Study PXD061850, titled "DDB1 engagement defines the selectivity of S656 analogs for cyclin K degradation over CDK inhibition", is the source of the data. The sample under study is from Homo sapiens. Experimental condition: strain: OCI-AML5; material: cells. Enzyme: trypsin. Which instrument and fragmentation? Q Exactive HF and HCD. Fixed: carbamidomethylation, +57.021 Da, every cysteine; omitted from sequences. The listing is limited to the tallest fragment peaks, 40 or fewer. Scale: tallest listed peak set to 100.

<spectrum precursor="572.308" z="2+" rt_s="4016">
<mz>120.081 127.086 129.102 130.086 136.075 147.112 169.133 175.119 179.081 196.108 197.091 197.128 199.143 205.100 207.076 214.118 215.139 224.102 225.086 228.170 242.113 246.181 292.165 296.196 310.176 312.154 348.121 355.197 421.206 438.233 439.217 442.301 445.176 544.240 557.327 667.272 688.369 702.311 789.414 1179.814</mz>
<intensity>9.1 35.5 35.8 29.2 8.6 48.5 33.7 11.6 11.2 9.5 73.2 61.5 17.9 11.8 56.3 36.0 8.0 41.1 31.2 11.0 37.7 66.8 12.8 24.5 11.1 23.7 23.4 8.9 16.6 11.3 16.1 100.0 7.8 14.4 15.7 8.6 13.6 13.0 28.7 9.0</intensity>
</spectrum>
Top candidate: [Delta:H(2)C(2)]-QSLTMDPVVK
Chance of being right: 0.85
Share of listed intensity explained: 75%
Bonds covered: 7 of 9
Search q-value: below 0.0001
From protein: Heat shock 70 kDa protein 4 (HSPA4, P34932)
Position in protein: 755-764
Organism: Homo sapiens
Residues whose order the peaks leave open: Q1-S2, P7-V8
Peak identities: 442.301 -> y4, 246.181 -> y2, 197.128 -> int. PV, 147.112 -> y1, 224.102 -> b2-H2O, 242.113 -> b2, 214.118 -> a2, 129.102 -> y1-H2O, 127.086 -> a1, 169.133 -> int. PV-CO, 225.086 -> b2-NH3, 130.086 -> y1-NH3, 789.414 -> y7, 296.196 -> int. PVV, 312.154 -> int. DPV, 348.121 -> int. TMD, 199.143 -> int. VV, 439.217 -> b4-NH3, 557.327 -> y5, 688.369 -> y6, 702.311 -> b6, 438.233 -> b4-H2O, 228.170 -> y2-H2O, 355.197 -> b3, 215.139 -> int. LT, 445.176 -> int. TMDP